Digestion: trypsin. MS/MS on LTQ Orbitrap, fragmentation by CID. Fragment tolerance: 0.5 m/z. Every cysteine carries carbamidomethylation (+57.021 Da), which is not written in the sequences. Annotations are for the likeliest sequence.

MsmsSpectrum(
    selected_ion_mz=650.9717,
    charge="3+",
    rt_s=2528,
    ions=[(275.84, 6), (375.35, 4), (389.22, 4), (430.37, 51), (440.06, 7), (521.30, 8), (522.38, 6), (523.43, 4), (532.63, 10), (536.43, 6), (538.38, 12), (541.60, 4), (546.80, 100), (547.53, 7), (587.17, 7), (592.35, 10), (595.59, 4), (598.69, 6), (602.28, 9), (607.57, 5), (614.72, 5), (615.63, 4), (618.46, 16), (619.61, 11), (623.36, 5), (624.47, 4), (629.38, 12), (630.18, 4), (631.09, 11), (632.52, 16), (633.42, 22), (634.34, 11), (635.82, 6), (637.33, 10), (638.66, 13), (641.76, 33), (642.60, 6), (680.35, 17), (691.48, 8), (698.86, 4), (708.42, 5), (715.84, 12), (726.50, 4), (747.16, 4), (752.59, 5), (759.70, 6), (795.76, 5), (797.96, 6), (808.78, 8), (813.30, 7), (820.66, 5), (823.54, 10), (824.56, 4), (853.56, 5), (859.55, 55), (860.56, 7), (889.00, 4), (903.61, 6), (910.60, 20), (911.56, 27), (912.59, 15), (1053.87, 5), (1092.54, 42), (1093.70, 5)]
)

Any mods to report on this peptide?
Yes. Mods: oxidation on M1 and oxidation on M4.

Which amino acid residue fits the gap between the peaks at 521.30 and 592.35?
Gap of 71.05 observed, consistent with residue mass 71.04 for alanine (A).

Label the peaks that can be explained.
521.30: y4; 592.35: y5; 691.48: y6; 859.55: y8; 430.37: y8++; 602.28: y15+++; 637.33: b4; 1092.54: b8; 546.80: b8++; 631.09: b10++; 680.35: b11++; 715.84: b12++; 889.00: b15++; 389.22: y3-NH3; 860.56: y8 13C; 1093.70: b8 13C

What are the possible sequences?
M[Oxidation]RWM[Oxidation]LENVPAVADACR
Match confidence: good

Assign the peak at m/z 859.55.
m/z 859.55: y8, the last 8 residues (PAVADACR), charge 1+.